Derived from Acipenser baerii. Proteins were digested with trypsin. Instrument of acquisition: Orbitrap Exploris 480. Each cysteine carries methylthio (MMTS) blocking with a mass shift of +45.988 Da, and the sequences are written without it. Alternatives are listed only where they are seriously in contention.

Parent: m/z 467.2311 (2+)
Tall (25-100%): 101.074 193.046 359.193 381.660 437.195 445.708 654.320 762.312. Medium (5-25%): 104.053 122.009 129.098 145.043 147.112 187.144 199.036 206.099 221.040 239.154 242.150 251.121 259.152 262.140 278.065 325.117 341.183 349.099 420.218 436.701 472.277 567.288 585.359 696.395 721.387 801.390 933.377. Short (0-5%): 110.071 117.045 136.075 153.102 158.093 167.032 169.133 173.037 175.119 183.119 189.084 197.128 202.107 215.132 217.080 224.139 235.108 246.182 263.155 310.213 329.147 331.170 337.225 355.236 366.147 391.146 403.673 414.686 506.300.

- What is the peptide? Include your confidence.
  #1 ACQLIPDK, probability 99%

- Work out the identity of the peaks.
  359.193  y3
193.046  a2
147.112  y1
472.277  y4
349.099  b3
262.140  y2
696.395  y6-NH3
221.040  b2
585.359  y5
341.183  y3-H2O
391.146  internal-CQL
355.236  internal-QLI